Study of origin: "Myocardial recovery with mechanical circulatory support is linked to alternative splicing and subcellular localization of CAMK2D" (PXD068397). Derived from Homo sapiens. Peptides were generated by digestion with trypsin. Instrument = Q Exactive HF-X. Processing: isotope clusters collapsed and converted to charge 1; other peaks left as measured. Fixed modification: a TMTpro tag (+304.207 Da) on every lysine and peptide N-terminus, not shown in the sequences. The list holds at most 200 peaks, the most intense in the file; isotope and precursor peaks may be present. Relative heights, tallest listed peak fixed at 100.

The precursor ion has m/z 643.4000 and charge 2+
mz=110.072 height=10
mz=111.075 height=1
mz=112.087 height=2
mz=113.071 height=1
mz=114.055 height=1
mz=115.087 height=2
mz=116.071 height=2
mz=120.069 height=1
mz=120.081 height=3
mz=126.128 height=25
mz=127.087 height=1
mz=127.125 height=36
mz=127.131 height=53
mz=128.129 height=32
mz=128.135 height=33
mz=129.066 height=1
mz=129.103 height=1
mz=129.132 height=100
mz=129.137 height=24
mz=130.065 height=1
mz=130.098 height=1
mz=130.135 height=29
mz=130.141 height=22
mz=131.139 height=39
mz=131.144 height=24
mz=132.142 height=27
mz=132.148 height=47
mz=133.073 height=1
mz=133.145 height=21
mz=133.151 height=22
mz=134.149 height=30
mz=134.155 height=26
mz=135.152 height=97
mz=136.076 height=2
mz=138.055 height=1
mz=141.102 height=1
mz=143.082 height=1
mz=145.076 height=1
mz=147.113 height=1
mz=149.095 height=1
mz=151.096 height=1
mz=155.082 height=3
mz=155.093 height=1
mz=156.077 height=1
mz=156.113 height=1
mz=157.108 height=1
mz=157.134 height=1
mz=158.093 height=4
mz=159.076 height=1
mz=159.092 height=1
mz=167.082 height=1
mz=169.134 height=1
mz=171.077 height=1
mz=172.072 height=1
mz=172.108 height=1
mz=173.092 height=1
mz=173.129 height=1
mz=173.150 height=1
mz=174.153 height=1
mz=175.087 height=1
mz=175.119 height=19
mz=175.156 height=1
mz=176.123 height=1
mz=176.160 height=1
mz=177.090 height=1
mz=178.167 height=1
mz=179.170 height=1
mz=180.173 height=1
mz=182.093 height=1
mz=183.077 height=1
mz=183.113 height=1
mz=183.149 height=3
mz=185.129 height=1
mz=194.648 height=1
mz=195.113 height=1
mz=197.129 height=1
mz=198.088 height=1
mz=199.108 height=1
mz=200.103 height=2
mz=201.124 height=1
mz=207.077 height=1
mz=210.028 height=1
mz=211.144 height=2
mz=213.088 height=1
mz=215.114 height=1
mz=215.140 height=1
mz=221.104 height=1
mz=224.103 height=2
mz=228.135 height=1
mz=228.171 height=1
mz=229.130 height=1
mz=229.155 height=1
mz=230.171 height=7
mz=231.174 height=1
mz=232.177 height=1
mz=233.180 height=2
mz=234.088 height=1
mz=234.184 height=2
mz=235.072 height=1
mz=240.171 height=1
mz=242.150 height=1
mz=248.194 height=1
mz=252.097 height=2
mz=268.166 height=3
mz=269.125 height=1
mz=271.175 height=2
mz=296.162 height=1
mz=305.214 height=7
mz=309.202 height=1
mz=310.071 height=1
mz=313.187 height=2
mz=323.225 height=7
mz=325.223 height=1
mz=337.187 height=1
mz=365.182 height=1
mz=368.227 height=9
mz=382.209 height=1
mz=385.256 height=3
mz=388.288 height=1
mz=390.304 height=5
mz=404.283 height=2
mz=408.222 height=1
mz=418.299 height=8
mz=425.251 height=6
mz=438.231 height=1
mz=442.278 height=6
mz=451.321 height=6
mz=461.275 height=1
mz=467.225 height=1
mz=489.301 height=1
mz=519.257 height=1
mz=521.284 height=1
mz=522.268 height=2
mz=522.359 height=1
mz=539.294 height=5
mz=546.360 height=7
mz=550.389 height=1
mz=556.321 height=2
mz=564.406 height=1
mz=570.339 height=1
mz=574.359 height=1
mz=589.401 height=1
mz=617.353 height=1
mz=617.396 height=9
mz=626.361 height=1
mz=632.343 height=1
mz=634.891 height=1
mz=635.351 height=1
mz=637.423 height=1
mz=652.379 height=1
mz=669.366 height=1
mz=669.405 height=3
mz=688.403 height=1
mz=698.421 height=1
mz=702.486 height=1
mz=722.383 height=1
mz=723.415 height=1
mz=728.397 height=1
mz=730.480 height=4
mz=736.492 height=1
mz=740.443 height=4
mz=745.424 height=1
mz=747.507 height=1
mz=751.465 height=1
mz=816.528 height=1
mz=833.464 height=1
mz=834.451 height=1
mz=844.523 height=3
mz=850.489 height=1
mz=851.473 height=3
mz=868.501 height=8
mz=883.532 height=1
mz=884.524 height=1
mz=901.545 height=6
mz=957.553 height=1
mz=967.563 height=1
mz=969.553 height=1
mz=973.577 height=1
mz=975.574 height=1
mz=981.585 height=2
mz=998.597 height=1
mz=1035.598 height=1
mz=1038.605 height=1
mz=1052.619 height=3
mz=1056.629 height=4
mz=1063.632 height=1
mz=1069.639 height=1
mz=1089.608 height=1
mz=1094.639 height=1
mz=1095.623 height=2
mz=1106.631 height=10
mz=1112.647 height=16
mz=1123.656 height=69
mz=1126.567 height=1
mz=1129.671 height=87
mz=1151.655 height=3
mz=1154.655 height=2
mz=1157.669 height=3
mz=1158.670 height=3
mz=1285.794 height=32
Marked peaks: y_1 at 175.119, y_3 at 385.256, y_4 at 442.278, y_5 at 556.321, y_6 at 669.405, y_7 at 740.443, y_8 at 868.501, b_1 at 418.299, b_2 at 546.360, b_3 at 617.396, b_4 at 730.480, b_5 at 844.523, b_6 at 901.545, b_7 at 998.597, y_1-H2O at 157.108, y_1-NH3 at 158.093, y_2-NH3 at 271.175, y_3-NH3 at 368.227, y_4-NH3 at 425.251, y_5-NH3 at 539.294, y_6-NH3 at 652.379, y_7-NH3 at 723.415, y_8-NH3 at 851.473, b_6-H2O at 883.532, b_6-NH3 at 884.524, a_1 at 390.304, a_3 at 589.401, a_4 at 702.486, a_5 at 816.528, prec-NH3²⁺ at 634.891, prec at 1285.794, int(GPL) at 268.166, int(NGP) at 269.125, int(QAL) at 313.187, int(LNGP) at 382.209, immonium R-NH3 at 112.087, tag ion at 305.214, tag reporter at 126.128, tag reporter at 127.125, tag reporter at 127.131, tag reporter at 128.129, tag reporter at 128.135, tag reporter at 129.132, tag reporter at 129.137, tag reporter at 130.135, tag reporter at 130.141, tag reporter at 131.139, tag reporter at 131.144, tag reporter at 132.142, tag reporter at 132.148, tag reporter at 133.145, tag reporter at 133.151, tag reporter at 134.149, tag reporter at 134.155, tag reporter at 135.152, y_1 M+1 at 176.123
Top candidate: IQALNGPLR
Assignment confidence: firm
Modified residues: only the fixed ones | Elemental formula: C51[13C]7H101N15[15N]2O15 | Calculated mass: 1284.7839 Da | Matched intensity: 72% | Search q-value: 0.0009 | Protein match: Tenascin (TNC, P24821) | Position in protein: 1955-1963 | Taxon: Homo sapiens | Measured neutral mass: 1284.785 Da | Stretches of unproven order: none